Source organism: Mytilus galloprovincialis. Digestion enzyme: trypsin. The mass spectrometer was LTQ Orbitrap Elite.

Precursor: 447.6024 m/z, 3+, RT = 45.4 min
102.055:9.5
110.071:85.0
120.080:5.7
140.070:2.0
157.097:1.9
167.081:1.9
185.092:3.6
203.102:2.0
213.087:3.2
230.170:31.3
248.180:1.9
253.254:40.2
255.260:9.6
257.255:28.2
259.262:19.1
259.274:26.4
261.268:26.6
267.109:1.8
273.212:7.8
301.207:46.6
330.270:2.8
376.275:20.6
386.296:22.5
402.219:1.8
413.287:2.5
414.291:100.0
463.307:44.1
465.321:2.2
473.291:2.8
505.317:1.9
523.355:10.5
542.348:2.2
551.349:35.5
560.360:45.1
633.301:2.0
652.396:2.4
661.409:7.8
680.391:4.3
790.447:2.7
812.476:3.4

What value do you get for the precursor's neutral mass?
Applying (m/z − 1.00728) × 3 yields 1339.785 Da.

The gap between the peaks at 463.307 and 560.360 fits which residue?
Subtraction gives 97.053, which matches the residue mass of proline (P) (97.053).

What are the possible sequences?
(tmt)-AIHETPSK(tmt) (99%)

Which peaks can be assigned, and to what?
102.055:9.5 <Imm-E>
110.071:85.0 <Imm-H>
120.080:5.7 <unknown>
140.070:2.0 <unknown>
157.097:1.9 <int(PS-CO)>
167.081:1.9 <int(PS-H2O)>
185.092:3.6 <int(PS)>
203.102:2.0 <unknown>
213.087:3.2 <unknown>
230.170:31.3 <tag ion>
248.180:1.9 <unknown>
253.254:40.2 <unknown>
255.260:9.6 <unknown>
257.255:28.2 <unknown>
259.262:19.1 <unknown>
259.274:26.4 <unknown>
261.268:26.6 <unknown>
267.109:1.8 <int(HE)>
273.212:7.8 <a1>
301.207:46.6 <b1>
330.270:2.8 <unknown>
376.275:20.6 <y1>
386.296:22.5 <a2>
402.219:1.8 <unknown>
413.287:2.5 <unknown>
414.291:100.0 <b2>
463.307:44.1 <y2>
465.321:2.2 <unknown>
473.291:2.8 <unknown>
505.317:1.9 <unknown>
523.355:10.5 <a3>
542.348:2.2 <y3-H2O>
551.349:35.5 <b3>
560.360:45.1 <y3>
633.301:2.0 <unknown>
652.396:2.4 <a4>
661.409:7.8 <y4>
680.391:4.3 <b4>
790.447:2.7 <y5>
812.476:3.4 <unknown>

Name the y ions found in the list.
y1, y2, y3, y4 and y5.

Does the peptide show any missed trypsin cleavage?
Zero missed sites.